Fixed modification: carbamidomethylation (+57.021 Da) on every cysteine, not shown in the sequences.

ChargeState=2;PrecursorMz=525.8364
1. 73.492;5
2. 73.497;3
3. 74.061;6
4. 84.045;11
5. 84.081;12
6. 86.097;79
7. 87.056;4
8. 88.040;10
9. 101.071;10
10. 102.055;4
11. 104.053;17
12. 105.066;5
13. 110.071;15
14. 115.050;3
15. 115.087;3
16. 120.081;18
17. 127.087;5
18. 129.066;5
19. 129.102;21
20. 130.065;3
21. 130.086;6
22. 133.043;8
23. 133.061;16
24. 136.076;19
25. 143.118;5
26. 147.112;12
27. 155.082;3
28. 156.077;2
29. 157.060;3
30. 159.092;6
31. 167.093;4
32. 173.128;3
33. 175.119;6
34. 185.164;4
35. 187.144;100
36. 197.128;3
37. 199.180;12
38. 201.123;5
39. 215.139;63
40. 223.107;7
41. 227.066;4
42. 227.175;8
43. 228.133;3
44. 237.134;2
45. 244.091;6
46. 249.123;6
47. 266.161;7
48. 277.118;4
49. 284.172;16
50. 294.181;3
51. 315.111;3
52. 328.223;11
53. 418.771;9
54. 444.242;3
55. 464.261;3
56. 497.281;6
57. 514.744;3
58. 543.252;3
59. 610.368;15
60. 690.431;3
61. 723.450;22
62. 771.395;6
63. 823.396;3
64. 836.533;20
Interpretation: TLILLNVHK
Confidence in the match: 99%
Other contenders: -
Modified residues: none
Formula: C49H87N13O12
Calculated mass: 1049.6597 Da
Precursor error: -1.4 ppm
Backbone bonds with an ion: 6 of 8
Protein match: DOMON domain-containing protein (NEMVEDRAFT_v1g93717, A7RU62)
Species: Nematostella vectensis
Residues the ladder does not order: T1-L2, N6-V7
Fragment annotation:
1. 73.492;5 "n/a"
2. 73.497;3 "n/a"
3. 74.061;6 "a1"
4. 84.045;11 "n/a"
5. 84.081;12 "immonium K-NH3"
6. 86.097;79 "immonium L/I"
7. 87.056;4 "immonium N"
8. 88.040;10 "n/a"
9. 101.071;10 "n/a"
10. 102.055;4 "n/a"
11. 104.053;17 "n/a"
12. 105.066;5 "n/a"
13. 110.071;15 "immonium H"
14. 115.050;3 "n/a"
15. 115.087;3 "n/a"
16. 120.081;18 "n/a"
17. 127.087;5 "n/a"
18. 129.066;5 "n/a"
19. 129.102;21 "y1-H2O"
20. 130.065;3 "n/a"
21. 130.086;6 "y1-NH3"
22. 133.043;8 "n/a"
23. 133.061;16 "n/a"
24. 136.076;19 "n/a"
25. 143.118;5 "n/a"
26. 147.112;12 "y1"
27. 155.082;3 "n/a"
28. 156.077;2 "n/a"
29. 157.060;3 "n/a"
30. 159.092;6 "n/a"
31. 167.093;4 "n/a"
32. 173.128;3 "n/a"
33. 175.119;6 "n/a"
34. 185.164;4 "n/a"
35. 187.144;100 "a2"
36. 197.128;3 "b2-H2O"
37. 199.180;12 "LI-CO internal"
38. 201.123;5 "n/a"
39. 215.139;63 "b2"
40. 223.107;7 "n/a"
41. 227.066;4 "n/a"
42. 227.175;8 "LI internal"
43. 228.133;3 "LN internal"
44. 237.134;2 "VH internal"
45. 244.091;6 "n/a"
46. 249.123;6 "n/a"
47. 266.161;7 "y2-H2O"
48. 277.118;4 "n/a"
49. 284.172;16 "y2"
50. 294.181;3 "n/a"
51. 315.111;3 "n/a"
52. 328.223;11 "b3"
53. 418.771;9 "y7^2"
54. 444.242;3 "n/a"
55. 464.261;3 "LNVH internal"
56. 497.281;6 "y4"
57. 514.744;3 "n/a"
58. 543.252;3 "n/a"
59. 610.368;15 "y5"
60. 690.431;3 "n/a"
61. 723.450;22 "y6"
62. 771.395;6 "n/a"
63. 823.396;3 "n/a"
64. 836.533;20 "y7"

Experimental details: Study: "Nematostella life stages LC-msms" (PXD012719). The sample originates from Nematostella vectensis. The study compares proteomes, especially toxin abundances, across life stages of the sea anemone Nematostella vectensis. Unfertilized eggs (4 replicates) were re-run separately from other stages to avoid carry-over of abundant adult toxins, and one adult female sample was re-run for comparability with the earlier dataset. Proteins were subjected to digestion with trypsin. Setup: Q Exactive, HCD.